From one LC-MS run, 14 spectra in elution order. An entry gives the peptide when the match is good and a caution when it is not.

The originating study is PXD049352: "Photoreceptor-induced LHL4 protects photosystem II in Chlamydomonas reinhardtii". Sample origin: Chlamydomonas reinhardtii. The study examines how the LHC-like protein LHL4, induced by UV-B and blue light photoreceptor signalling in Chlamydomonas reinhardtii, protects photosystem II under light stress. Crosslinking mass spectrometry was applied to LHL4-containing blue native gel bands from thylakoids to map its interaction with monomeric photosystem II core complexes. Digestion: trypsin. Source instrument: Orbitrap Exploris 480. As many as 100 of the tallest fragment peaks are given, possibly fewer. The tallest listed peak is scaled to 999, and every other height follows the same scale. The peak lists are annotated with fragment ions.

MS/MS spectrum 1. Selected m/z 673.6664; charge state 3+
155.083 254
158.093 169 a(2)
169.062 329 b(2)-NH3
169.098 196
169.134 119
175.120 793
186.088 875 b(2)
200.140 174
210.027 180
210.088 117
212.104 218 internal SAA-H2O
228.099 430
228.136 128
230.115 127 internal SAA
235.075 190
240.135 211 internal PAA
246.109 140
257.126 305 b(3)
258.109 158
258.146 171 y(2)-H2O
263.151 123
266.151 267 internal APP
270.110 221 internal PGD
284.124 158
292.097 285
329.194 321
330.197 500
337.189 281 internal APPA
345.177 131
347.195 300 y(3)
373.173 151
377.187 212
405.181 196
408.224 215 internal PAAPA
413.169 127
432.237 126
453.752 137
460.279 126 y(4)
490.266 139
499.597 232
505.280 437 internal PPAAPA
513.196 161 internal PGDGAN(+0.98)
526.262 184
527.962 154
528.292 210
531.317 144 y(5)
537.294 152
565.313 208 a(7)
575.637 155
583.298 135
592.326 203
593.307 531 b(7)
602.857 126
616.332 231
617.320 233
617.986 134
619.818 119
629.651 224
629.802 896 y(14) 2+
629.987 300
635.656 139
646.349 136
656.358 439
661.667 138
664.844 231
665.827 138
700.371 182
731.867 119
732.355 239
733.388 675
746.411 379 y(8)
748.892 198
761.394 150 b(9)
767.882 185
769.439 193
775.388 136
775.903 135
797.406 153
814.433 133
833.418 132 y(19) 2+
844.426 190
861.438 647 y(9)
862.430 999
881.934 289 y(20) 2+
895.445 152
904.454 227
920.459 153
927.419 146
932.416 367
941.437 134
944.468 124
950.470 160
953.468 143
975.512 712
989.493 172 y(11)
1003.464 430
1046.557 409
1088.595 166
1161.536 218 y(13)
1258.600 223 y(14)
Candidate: GQAPPAAPAPGDGAN(+0.98)GSAAIAEK - 0.99
Share of listed intensity explained: 34% | Source protein: NAD(P)-binding domain-containing protein (CHLRE_06g274650v5, A0A2K3DNJ3)

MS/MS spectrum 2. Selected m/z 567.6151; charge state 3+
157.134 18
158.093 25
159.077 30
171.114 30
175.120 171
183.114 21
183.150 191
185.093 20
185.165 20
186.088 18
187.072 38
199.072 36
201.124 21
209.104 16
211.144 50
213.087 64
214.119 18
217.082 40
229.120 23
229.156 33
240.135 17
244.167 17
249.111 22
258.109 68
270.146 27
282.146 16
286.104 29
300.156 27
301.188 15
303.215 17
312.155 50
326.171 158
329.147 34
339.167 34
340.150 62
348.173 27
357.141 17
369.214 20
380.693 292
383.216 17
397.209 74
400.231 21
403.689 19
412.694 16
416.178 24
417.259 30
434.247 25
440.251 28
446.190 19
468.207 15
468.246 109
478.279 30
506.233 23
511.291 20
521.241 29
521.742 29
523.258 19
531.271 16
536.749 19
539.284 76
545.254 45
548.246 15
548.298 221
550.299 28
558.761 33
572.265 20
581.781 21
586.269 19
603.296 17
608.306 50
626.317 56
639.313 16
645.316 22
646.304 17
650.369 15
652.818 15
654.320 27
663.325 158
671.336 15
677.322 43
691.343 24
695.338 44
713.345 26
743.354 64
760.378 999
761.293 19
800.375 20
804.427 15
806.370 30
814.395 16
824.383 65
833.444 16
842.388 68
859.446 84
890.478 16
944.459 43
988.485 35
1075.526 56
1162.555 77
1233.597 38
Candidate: unidentified

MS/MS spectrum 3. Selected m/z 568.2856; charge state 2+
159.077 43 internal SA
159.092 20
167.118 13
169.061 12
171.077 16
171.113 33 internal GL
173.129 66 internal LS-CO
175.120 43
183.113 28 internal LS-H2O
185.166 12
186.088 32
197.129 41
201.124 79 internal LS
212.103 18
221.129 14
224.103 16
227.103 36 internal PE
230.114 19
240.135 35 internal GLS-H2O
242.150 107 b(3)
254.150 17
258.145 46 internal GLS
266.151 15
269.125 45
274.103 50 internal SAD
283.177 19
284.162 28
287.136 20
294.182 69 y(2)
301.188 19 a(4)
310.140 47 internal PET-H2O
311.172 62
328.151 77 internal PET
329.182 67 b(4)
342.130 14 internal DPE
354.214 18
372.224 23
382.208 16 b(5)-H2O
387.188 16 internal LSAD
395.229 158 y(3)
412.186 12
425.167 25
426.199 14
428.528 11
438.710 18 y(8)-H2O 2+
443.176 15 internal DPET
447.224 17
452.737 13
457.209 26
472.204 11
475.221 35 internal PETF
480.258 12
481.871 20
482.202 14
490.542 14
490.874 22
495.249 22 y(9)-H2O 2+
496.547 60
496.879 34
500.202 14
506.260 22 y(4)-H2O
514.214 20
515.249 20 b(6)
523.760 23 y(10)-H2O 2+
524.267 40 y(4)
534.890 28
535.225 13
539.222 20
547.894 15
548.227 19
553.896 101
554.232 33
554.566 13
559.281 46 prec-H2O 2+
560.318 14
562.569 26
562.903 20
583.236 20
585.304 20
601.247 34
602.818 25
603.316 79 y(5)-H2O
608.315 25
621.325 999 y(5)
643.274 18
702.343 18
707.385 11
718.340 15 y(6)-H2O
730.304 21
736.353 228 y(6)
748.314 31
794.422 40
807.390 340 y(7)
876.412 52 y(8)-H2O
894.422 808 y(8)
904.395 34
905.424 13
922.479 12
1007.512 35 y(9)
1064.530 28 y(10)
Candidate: AGLSADPETFK - 0.99
Share of listed intensity explained: 72%

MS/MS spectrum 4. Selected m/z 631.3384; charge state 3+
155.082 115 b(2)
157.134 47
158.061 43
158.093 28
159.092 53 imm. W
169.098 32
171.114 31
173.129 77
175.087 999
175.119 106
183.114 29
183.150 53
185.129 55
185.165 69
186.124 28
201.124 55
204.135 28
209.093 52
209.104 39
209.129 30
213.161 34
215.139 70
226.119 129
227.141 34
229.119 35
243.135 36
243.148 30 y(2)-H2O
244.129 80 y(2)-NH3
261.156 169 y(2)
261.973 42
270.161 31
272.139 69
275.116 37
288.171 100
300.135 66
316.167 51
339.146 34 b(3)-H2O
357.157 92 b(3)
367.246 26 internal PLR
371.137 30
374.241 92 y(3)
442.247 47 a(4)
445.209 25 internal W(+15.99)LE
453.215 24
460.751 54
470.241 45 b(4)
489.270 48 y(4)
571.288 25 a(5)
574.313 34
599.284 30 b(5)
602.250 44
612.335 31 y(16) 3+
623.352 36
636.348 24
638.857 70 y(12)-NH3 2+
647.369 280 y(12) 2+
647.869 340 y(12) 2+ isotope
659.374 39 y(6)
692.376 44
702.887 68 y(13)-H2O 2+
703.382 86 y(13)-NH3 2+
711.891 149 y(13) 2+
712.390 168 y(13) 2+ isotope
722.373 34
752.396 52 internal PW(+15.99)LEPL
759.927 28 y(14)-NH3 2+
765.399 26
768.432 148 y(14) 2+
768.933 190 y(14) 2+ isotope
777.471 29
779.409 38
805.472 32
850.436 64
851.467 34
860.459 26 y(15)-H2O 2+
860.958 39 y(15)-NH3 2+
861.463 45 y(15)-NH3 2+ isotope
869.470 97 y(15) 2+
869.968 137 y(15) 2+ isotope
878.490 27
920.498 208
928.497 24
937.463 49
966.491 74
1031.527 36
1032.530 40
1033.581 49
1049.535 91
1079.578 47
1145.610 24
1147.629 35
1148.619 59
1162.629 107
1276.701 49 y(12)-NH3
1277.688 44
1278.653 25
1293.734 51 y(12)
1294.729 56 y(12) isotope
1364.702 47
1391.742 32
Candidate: GPW(+15.99)LEPLRGPNGLDLNK - 0.75

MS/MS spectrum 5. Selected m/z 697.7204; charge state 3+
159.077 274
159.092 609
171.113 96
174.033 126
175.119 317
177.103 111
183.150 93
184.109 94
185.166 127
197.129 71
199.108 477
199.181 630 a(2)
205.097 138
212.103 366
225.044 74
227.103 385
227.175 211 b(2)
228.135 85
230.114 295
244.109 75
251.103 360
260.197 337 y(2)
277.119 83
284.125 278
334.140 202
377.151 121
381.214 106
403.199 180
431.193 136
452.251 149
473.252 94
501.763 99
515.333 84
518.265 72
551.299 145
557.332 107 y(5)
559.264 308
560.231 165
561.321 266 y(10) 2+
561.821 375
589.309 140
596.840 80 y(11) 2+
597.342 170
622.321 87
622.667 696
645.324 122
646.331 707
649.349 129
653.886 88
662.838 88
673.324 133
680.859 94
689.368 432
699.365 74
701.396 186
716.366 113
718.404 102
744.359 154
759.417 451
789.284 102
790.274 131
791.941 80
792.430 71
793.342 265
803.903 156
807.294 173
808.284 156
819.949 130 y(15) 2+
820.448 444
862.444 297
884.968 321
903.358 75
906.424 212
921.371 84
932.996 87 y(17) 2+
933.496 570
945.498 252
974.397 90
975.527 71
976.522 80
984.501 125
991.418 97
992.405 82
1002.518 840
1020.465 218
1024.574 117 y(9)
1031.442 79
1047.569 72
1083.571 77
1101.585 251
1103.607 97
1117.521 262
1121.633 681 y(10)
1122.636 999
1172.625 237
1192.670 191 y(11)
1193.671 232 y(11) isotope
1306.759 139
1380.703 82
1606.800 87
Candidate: ILPEGFELAPPDRVPAEIK - 0.90
Share of listed intensity explained: 14% | Source protein: Cytochrome f (petA, P23577)

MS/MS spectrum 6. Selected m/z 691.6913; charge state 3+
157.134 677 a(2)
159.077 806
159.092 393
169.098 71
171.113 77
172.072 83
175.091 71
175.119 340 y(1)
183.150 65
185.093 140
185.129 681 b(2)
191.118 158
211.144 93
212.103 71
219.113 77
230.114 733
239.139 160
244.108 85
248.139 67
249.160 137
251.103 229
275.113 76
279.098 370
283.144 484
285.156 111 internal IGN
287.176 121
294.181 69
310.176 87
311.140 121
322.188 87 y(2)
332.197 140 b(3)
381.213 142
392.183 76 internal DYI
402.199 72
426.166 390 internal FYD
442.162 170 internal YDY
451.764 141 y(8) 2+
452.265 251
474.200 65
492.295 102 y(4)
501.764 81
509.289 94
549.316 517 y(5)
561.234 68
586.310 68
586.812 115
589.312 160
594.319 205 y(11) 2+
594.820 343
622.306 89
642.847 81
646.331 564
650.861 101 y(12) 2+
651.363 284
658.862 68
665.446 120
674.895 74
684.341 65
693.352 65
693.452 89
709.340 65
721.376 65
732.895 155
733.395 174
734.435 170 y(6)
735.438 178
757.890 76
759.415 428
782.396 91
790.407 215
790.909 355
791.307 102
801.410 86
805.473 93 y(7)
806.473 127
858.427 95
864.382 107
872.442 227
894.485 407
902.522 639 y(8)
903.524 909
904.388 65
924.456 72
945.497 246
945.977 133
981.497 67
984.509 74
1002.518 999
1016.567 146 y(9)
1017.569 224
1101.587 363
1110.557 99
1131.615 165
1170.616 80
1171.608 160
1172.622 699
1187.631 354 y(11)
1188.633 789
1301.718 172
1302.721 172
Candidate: LAFYDYIGNNPAK(+57.02)GGLFR - 0.75

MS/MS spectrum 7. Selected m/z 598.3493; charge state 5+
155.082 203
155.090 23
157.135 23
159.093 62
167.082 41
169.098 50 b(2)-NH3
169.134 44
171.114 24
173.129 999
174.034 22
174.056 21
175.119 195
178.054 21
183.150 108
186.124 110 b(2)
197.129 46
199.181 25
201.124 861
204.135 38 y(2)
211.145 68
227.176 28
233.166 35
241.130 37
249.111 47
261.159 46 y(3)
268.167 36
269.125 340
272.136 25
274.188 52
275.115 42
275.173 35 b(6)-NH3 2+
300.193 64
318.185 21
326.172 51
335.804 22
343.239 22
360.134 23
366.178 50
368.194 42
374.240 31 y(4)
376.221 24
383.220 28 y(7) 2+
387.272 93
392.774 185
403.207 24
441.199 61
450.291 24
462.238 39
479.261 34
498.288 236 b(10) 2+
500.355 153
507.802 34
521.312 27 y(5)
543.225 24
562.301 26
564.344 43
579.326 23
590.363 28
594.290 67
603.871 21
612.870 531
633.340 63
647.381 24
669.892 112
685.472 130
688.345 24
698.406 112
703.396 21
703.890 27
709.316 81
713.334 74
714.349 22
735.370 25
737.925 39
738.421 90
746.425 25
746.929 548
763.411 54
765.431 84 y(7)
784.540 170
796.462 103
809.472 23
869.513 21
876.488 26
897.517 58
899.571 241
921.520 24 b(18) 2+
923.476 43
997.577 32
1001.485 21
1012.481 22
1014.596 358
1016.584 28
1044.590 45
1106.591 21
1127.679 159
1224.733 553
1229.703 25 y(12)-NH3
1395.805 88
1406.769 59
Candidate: GKPLLGEDGKPLPLTSHTLAPVPFFIGGK selected as M+1 - 0.30

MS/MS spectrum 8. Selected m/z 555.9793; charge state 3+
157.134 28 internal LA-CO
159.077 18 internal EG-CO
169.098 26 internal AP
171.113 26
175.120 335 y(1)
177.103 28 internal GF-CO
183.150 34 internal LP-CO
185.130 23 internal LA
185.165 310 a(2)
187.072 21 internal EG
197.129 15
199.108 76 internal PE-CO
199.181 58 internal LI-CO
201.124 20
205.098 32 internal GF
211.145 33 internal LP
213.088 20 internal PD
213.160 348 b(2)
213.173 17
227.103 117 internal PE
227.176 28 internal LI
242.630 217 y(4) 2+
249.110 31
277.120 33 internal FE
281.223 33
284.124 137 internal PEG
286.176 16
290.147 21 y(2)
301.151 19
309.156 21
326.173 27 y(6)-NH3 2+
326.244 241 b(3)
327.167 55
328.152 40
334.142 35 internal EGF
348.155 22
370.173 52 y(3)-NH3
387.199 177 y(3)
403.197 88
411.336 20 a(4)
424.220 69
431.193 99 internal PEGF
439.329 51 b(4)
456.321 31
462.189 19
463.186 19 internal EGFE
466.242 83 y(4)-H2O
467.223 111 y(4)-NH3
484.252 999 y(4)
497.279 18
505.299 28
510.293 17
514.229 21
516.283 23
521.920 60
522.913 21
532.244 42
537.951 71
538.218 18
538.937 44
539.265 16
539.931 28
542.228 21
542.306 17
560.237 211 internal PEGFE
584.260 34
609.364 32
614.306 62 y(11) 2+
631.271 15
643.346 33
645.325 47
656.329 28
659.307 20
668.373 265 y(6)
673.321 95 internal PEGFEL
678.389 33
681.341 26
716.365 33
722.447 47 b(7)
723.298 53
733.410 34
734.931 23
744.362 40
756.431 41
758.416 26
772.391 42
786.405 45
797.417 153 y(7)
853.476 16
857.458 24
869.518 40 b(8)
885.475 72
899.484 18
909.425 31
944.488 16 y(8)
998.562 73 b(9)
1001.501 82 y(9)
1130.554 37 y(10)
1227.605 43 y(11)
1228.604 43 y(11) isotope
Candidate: VLILPEGFELAPPDR - 0.99
Share of listed intensity explained: 74% | Source protein: Cytochrome f (petA, P23577)

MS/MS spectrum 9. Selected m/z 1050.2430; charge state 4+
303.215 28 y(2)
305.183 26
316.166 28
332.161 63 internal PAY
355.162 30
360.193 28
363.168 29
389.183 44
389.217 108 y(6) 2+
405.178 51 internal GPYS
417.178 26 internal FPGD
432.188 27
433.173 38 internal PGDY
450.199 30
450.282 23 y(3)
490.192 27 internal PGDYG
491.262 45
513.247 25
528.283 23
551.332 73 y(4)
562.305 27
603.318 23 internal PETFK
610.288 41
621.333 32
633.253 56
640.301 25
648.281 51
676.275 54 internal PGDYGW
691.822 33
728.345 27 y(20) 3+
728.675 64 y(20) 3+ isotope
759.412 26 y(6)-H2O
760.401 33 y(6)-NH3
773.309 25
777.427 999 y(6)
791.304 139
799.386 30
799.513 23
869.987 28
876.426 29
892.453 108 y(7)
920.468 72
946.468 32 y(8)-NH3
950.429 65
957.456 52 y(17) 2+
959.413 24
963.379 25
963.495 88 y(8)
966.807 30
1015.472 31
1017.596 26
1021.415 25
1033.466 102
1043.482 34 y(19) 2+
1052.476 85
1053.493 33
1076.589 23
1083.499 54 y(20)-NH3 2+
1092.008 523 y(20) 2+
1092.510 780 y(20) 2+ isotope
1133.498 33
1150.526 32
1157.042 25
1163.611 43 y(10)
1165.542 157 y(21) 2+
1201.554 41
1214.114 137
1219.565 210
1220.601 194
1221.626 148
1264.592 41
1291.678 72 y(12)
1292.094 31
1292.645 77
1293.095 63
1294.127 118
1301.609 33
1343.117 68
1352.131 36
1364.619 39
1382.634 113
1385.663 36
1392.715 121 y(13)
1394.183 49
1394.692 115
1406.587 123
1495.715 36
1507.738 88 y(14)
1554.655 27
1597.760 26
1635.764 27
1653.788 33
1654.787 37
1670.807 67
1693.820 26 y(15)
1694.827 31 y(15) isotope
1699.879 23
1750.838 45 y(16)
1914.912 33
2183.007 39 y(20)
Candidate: WLGPYSENSTPAYLTGEFPGDYGWDTAGLSADPETFKR selected as M+2 - 0.85
Share of listed intensity explained: 53%

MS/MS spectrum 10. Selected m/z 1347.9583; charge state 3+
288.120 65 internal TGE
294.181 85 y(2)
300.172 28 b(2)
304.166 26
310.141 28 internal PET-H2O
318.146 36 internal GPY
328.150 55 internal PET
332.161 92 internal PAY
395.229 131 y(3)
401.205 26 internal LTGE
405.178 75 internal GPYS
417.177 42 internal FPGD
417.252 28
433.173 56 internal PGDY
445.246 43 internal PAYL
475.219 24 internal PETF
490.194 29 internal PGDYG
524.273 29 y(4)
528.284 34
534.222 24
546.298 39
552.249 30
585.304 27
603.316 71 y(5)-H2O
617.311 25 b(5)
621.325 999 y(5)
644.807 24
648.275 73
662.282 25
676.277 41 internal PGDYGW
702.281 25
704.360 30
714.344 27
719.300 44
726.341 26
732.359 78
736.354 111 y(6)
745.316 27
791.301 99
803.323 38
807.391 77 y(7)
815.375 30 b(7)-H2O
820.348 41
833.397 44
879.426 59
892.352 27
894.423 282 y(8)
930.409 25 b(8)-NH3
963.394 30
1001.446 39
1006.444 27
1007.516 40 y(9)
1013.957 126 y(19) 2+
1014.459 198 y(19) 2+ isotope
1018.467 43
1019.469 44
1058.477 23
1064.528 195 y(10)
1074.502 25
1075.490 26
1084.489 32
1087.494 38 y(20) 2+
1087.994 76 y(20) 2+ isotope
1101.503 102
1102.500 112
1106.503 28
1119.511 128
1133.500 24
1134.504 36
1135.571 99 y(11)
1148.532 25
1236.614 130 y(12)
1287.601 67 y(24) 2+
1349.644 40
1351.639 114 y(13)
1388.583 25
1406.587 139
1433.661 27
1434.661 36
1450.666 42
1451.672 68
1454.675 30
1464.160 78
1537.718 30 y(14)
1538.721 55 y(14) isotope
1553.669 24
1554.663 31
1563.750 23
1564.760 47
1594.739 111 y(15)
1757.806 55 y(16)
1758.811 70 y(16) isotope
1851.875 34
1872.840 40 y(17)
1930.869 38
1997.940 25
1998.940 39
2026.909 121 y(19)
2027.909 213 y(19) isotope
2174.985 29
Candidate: WLGPYSENSTPAYLTGEFPGDYGWDTAGLSADPETFK selected as M+2 - 0.85
Share of listed intensity explained: 64%

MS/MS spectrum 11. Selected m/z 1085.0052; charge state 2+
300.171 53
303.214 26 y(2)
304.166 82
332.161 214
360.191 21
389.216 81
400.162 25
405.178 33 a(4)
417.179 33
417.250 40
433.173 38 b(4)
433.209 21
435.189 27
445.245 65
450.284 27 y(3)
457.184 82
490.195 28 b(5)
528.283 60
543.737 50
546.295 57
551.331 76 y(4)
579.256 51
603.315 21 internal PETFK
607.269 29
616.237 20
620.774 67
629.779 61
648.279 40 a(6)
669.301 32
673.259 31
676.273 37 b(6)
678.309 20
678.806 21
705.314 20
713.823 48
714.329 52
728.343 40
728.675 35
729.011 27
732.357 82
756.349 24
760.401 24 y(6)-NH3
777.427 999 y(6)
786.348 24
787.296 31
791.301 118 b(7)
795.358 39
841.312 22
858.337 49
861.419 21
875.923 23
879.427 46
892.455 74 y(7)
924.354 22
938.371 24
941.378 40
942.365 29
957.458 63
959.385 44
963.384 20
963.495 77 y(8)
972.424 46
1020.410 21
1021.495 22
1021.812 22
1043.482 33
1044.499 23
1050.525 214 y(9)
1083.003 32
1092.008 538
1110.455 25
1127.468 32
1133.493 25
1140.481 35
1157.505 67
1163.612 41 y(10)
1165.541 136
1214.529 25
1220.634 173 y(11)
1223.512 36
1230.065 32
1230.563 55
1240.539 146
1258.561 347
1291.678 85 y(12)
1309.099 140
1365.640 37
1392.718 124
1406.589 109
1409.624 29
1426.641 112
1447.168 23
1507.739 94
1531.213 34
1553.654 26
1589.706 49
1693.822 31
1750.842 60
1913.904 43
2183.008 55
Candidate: PGDYGWDSAGLSADPETFKR - 0.90
Share of listed intensity explained: 31% | Source protein: Chlorophyll a-b binding protein, chloroplastic (Lhcb3, Q9ZSJ4)

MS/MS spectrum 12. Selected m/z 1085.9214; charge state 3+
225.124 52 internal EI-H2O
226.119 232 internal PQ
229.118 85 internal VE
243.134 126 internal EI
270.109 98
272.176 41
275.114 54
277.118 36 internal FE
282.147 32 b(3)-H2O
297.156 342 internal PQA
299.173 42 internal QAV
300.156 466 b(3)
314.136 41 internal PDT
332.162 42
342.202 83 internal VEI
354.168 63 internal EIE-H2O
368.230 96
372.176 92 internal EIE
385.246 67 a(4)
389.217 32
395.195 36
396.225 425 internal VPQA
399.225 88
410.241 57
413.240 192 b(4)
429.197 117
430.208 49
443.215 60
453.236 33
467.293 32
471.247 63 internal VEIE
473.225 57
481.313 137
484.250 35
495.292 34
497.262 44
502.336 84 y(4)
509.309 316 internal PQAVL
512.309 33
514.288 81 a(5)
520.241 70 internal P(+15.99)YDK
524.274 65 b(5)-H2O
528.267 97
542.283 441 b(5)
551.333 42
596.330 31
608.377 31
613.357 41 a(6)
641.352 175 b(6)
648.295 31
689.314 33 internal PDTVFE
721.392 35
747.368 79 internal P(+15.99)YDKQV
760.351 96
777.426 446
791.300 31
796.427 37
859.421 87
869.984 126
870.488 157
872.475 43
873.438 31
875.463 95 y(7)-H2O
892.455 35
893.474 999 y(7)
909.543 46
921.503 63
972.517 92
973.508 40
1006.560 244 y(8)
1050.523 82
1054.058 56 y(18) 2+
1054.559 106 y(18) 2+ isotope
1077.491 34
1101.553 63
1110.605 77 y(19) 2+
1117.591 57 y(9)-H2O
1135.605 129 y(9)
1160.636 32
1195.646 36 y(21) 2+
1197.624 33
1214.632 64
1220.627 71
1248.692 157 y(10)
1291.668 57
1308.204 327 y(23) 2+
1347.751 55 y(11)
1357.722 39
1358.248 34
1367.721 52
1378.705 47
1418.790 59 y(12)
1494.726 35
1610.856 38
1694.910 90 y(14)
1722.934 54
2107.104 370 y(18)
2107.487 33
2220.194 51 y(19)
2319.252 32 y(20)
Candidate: AVEIEVPQAVLPDTVFEAVIELP(+15.99)YDKQVK - 0.55

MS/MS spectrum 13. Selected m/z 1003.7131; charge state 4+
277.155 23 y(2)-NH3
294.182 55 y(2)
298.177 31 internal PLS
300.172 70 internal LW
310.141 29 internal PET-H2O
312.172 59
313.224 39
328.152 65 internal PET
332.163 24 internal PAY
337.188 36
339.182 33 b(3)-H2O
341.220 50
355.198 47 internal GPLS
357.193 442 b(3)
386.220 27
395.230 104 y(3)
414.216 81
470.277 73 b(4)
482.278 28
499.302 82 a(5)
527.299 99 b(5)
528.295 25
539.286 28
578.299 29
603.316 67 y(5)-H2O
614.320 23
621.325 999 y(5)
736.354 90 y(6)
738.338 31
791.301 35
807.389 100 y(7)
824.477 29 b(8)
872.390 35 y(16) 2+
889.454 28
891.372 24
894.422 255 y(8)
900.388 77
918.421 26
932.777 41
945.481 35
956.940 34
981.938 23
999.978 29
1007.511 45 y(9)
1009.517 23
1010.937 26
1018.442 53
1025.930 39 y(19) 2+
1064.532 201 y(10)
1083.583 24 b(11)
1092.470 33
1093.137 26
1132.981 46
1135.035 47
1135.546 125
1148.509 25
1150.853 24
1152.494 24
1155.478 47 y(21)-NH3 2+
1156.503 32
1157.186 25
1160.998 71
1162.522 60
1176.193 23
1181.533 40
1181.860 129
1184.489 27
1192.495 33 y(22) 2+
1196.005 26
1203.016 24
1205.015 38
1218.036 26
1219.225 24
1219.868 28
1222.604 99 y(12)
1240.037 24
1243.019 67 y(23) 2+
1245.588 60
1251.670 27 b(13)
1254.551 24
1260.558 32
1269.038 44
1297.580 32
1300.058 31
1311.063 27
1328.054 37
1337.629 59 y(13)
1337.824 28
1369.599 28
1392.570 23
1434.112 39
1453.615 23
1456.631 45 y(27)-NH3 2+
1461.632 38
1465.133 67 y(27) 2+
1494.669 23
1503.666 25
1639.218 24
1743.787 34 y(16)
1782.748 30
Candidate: GLWLGPLSGTTPAYLTGEFPGDYGWDSAGLSADPETFK and a calcium ion in place of two protons (+37.947 Da), position not fixed by the fragments - 0.90
Source protein: Chlorophyll a-b binding protein, chloroplastic (Lhcb3, Q9ZSJ4)

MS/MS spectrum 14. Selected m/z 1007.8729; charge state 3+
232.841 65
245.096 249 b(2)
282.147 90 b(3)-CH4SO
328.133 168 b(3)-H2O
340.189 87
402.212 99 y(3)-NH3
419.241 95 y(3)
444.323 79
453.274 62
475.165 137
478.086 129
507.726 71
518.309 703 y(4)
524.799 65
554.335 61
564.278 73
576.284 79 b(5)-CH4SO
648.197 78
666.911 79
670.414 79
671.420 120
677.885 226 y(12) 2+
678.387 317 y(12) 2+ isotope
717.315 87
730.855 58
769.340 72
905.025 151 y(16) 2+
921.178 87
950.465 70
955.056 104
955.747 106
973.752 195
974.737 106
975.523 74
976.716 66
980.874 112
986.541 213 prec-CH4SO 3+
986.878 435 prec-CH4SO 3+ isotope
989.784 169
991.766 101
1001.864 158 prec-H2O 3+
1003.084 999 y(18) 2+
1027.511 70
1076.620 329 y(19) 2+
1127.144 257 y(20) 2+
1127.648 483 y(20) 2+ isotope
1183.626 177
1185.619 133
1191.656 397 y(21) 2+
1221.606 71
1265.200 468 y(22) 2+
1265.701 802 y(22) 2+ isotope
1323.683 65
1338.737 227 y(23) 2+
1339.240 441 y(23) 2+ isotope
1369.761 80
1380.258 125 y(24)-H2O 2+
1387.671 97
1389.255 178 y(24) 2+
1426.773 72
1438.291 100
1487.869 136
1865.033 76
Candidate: M(+15.99)PTFFETFPVLLLDKDGIVRAD(-18.01)VPFR - 0.15 / M(+15.99)PTFFETFPVLLLDKD(-18.01)GIVRADVPFR - 0.15
These differ only in where the modification sits.